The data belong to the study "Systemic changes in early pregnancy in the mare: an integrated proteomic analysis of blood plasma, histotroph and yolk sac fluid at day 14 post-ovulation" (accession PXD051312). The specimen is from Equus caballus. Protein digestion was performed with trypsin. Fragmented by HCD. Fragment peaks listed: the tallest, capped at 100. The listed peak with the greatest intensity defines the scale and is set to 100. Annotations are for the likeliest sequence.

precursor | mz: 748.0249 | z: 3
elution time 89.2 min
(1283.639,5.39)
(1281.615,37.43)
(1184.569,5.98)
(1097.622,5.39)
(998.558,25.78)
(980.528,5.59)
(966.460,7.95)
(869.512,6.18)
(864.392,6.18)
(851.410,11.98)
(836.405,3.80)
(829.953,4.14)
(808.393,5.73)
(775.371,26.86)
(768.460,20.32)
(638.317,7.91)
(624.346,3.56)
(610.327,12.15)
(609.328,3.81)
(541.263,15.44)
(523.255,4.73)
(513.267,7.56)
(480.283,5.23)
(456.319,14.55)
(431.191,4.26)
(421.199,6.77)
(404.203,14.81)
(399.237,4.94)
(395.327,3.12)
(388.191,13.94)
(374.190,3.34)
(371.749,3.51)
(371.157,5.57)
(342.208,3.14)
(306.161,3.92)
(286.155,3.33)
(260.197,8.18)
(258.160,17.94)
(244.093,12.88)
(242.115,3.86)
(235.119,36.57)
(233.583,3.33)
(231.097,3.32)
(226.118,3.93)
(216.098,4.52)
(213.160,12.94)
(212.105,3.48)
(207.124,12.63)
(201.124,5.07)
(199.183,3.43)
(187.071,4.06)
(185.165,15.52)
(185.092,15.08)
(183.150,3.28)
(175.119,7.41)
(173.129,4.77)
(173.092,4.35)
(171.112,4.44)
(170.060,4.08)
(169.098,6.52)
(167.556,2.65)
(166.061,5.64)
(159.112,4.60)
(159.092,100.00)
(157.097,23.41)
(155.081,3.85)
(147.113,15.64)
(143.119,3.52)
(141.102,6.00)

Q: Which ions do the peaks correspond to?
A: {"147.11": "y1 +K", "260.20": "y2 +L", "480.28": "y4 +GY", "609.33": "y5 +E", "966.46": "y8 +DQN", "1184.57": "y10 +AF", "1281.62": "y11 +P", "185.09": "b2 +PS", "242.12": "b3 +G", "371.16": "b4 +E", "541.26": "b6 +GL", "638.32": "b7 +P", "775.37": "b8 +H", "388.19": "b8^2", "523.26": "b6-H2O", "157.10": "a2", "513.27": "a6", "141.10": "int. PA-CO", "143.12": "int. GL-CO", "169.10": "int. PA", "171.11": "int. GL", "187.07": "int. GE", "207.12": "int. PH-CO", "216.10": "int. DQ-CO", "235.12": "int. PH", "244.09": "int. DQ", "421.20": "int. PHW", "431.19": "int. PAFD", "159.09": "imm W"}

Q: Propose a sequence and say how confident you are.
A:
* PSGEGLPHWPAFDQNEGYLK: 99%